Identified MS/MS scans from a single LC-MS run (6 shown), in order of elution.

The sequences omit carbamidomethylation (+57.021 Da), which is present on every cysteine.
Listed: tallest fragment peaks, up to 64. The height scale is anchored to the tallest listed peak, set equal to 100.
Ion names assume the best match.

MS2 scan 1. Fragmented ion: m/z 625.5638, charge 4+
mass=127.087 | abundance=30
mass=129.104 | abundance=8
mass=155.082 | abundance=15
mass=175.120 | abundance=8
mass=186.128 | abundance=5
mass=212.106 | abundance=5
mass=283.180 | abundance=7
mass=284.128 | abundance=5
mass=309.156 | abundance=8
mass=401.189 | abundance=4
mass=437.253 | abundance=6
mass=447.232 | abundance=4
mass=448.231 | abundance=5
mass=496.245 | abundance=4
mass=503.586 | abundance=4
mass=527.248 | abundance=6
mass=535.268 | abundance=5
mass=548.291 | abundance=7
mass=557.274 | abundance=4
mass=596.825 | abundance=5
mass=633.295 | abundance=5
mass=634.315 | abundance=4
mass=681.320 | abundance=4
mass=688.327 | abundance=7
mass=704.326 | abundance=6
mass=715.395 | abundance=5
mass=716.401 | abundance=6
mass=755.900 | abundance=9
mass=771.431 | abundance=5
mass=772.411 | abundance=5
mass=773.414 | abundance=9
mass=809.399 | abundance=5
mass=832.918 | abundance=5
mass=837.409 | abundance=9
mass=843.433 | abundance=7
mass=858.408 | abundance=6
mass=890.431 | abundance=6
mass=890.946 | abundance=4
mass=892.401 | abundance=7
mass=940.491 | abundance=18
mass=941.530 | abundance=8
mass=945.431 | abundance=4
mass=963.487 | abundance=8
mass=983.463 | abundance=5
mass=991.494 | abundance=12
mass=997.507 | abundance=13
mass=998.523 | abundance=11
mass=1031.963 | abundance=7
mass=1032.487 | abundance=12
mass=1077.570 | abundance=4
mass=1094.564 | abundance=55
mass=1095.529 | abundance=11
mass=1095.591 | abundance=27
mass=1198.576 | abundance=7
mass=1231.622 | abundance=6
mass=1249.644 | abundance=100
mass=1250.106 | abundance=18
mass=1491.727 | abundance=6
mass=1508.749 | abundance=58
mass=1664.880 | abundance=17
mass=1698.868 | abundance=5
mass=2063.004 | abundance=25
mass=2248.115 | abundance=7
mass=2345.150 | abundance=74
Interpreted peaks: a2+ 127.087; b2+ 155.082; y1+ 175.120; b4+ 309.156; y8++ 401.189; b5+ 437.253; y4+ 447.232; b11++ 496.245; y16+++ 503.586; y6+ 633.295; y22+++ 688.327; y7+ 704.326; y18++ 832.918; y9+ 858.408; y19++ 890.431; b10+ 892.401; y10+ 945.431; a11+ 963.487; y21++ 983.463; b11+ 991.494; y13+ 1198.576; y16-NH3+ 1491.727; y16+ 1508.749; b19+ 1698.868; y22+ 2063.004; y24+ 2248.115; y25+ 2345.150
Putative IDs:
  GPPGKPGEDGVPGRPGVSGPAGEQGSR (0.99)

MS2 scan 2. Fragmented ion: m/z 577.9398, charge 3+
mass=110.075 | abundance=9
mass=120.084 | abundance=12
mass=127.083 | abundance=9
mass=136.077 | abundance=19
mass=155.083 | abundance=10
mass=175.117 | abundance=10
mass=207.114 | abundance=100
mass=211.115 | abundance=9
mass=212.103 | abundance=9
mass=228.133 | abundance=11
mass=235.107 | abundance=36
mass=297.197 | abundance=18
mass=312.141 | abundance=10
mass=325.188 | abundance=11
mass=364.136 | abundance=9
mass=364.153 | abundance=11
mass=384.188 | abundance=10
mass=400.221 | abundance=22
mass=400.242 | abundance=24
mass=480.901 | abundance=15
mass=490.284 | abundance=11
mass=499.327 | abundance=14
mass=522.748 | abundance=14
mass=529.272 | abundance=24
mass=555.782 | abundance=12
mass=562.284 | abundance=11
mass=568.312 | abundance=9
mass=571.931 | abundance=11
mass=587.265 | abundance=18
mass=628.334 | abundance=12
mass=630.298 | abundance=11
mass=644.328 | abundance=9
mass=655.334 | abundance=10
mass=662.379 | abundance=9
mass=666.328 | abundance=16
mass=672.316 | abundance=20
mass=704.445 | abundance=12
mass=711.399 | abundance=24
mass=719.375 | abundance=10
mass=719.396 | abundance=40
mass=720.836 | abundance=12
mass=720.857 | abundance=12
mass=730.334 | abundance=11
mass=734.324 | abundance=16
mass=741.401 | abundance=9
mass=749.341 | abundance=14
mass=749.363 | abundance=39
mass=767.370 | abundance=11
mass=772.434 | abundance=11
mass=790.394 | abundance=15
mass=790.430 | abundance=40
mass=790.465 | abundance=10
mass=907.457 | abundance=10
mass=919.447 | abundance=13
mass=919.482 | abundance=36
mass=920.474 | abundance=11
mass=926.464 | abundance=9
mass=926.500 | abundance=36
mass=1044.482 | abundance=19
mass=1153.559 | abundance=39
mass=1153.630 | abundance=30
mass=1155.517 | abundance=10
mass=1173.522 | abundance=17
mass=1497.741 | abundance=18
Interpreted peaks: Imm-Y 136.077; y1+ 175.117; a2+ 207.114; internal-GPG 212.103; b2+ 235.107; internal-GPGL 325.188; y6++ 384.188; y3+ 400.221; y13+++ 480.901; y9++ 522.748; y4+ 529.272; precursor-H2O+++ 571.931; y10++ 587.265; y5+ 666.328; y12++ 672.316; y13++ 720.836; y14++ 749.363; y6+ 767.370; y9+ 1044.482; y10-H2O+ 1155.517; y10+ 1173.522
Putative IDs:
  AYGPGLEGGYTHEPQR (0.99)

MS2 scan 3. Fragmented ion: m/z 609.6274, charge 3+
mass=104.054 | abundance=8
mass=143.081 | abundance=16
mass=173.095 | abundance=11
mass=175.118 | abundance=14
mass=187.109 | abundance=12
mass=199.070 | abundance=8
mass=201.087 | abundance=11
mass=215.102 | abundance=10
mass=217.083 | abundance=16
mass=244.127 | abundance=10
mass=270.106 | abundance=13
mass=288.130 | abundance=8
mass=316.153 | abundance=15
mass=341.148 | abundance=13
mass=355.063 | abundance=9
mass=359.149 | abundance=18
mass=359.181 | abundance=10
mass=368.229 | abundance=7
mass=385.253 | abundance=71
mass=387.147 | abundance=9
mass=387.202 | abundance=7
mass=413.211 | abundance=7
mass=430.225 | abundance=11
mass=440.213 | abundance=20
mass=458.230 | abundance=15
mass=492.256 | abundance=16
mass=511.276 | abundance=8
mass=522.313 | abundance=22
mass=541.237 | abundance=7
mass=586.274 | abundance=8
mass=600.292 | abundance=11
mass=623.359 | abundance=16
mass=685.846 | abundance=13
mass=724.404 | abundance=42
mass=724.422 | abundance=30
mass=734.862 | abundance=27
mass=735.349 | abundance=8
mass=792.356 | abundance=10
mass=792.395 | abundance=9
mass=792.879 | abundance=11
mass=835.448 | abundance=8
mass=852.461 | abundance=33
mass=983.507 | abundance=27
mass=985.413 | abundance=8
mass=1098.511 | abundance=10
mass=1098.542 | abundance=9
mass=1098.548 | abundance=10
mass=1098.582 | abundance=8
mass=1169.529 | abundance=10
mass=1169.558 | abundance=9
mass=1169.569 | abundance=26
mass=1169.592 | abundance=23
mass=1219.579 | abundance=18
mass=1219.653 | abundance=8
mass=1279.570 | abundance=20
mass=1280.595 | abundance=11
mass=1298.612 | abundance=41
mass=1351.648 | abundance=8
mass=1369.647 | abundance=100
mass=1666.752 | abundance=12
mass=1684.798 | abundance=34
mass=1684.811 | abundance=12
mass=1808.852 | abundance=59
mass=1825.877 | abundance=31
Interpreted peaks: Imm-M 104.054; b2+ 143.081; y1+ 175.118; internal-TD-H2O 199.070; internal-AE 201.087; internal-DV 215.102; internal-TD 217.083; b3+ 244.127; b4-H2O+ 341.148; b4+ 359.149; y3-NH3+ 368.229; y3+ 385.253; internal-AEAD 387.147; a5+ 430.225; b5-H2O+ 440.213; b5+ 458.230; y8++ 492.256; y4+ 522.313; y5+ 623.359; y6+ 724.404; y13++ 734.862; y7-NH3+ 835.448; y7+ 852.461; y8+ 983.507; y9+ 1098.542; y10+ 1169.569; y11-H2O+ 1280.595; y11+ 1298.612; y12-H2O+ 1351.648; y12+ 1369.647; y15+ 1684.798
Putative IDs:
  AATDVAEADMQTTHPIR (0.99)

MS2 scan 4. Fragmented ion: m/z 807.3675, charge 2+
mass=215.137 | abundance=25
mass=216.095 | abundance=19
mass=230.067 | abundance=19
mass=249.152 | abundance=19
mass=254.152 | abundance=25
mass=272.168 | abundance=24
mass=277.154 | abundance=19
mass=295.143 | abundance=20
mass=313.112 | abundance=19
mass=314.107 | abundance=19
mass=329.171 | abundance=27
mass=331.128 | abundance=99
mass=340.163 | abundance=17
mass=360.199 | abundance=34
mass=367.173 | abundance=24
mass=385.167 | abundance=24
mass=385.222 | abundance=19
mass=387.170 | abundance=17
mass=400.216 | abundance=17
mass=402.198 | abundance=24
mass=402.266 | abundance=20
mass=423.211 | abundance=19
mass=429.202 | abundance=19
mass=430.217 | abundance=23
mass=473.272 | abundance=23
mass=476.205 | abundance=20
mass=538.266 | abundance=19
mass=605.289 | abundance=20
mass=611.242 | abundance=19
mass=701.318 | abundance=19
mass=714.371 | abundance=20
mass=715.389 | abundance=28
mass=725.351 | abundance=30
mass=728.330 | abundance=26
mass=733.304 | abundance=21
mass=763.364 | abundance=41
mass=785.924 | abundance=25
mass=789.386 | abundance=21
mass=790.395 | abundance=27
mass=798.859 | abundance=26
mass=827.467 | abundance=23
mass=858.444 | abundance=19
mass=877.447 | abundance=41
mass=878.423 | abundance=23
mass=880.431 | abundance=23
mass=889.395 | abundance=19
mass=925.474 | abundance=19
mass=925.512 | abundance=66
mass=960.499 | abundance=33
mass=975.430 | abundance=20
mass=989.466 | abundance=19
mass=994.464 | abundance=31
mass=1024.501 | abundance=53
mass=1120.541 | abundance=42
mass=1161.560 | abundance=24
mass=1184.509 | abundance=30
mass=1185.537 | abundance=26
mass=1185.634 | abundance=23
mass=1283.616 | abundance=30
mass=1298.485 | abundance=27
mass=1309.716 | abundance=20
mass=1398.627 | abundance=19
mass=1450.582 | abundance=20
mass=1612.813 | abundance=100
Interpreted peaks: b2+ 216.095; b3-H2O+ 313.112; b3+ 331.128; y4+ 402.266; y8-H2O++ 430.217; y7-NH3+ 789.386; precursor-NH3++ 798.859; y8+ 877.447; y9+ 1024.501; y10-CH4SO+ 1120.541; y11+ 1283.616; y12+ 1398.627; b13-NH3+ 1450.582
Putative IDs:
  TNDVCFAQM(ox)EAIAK (0.90)

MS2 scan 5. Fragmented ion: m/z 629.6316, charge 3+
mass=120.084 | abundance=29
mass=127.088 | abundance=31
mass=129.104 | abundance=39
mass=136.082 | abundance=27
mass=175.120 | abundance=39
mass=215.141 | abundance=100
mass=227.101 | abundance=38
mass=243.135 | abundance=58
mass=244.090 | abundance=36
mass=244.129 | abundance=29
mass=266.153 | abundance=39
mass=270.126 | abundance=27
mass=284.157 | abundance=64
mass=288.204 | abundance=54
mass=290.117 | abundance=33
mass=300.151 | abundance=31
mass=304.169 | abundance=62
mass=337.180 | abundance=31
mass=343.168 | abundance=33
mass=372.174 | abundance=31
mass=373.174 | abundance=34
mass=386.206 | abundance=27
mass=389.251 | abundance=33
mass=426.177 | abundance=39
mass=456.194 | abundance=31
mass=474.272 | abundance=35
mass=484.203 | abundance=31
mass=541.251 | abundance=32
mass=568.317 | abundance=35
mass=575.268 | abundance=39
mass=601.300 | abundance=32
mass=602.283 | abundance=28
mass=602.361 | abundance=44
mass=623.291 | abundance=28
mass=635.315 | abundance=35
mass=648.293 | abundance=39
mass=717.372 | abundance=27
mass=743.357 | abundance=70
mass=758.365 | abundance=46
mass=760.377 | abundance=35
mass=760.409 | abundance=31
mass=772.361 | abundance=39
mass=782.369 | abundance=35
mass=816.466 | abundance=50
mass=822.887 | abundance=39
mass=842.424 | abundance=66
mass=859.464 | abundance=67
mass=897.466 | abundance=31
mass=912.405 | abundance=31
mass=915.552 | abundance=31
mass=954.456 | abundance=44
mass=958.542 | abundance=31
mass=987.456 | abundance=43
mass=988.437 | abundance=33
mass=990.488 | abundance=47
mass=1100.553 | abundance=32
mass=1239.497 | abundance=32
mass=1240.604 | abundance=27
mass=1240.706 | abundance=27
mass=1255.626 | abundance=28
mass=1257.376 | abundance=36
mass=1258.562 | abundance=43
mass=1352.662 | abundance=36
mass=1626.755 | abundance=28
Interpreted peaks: y1+ 175.120; a2+ 215.141; b2+ 243.135; y4-NH3++ 244.129; y2+ 288.204; b3+ 372.174; y3+ 389.251; y10++ 601.300; y5+ 635.315; y13++ 758.365; y14++ 822.887; b9+ 987.456; y9+ 1100.553; y14-H2O+ 1626.755
Putative IDs:
  LEEANETISQHMDTIR (0.99)

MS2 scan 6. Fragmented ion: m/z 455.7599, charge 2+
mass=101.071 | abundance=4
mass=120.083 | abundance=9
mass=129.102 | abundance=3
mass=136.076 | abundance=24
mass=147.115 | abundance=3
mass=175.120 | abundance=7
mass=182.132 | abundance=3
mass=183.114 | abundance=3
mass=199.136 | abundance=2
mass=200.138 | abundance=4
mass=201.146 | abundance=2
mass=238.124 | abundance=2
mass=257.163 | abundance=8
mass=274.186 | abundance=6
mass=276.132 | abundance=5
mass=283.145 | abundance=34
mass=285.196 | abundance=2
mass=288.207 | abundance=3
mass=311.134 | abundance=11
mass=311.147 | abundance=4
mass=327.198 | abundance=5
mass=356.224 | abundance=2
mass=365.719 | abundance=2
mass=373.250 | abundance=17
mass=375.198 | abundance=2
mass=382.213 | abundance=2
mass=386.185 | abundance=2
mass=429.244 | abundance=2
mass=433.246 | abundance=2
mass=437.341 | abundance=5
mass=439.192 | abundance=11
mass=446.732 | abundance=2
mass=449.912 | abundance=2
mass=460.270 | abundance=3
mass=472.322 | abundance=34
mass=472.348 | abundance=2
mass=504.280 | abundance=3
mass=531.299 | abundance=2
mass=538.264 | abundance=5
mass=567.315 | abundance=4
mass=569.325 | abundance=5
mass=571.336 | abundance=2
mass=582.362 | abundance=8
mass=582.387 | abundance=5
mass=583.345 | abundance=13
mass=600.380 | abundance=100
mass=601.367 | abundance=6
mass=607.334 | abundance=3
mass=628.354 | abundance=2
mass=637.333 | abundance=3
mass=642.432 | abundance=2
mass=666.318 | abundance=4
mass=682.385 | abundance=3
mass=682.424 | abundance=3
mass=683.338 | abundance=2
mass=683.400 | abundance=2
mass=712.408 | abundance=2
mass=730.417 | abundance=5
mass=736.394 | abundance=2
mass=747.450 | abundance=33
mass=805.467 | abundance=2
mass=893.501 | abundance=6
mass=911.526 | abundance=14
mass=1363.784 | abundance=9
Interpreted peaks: Imm-Q 101.071; Imm-F 120.083; Imm-Y 136.076; y1+ 175.120; y2-NH3+ 257.163; y2+ 274.186; internal-FQ 276.132; a2+ 283.145; b2+ 311.134; internal-QVV 327.198; y3-NH3+ 356.224; y6-NH3++ 365.719; y3+ 373.250; internal-FQV 375.198; b3+ 439.192; y4+ 472.322; b4+ 538.264; y5-NH3+ 583.345; y5+ 600.380; b5+ 637.333; y6-NH3+ 730.417; b6+ 736.394; y6+ 747.450
Putative IDs:
  YFQVVVR (0.99)

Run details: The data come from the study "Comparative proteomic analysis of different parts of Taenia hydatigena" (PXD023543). Material from Taenia hydatigena was analysed. Peptides were generated by digestion with trypsin. MS/MS acquired on TripleTOF 5600.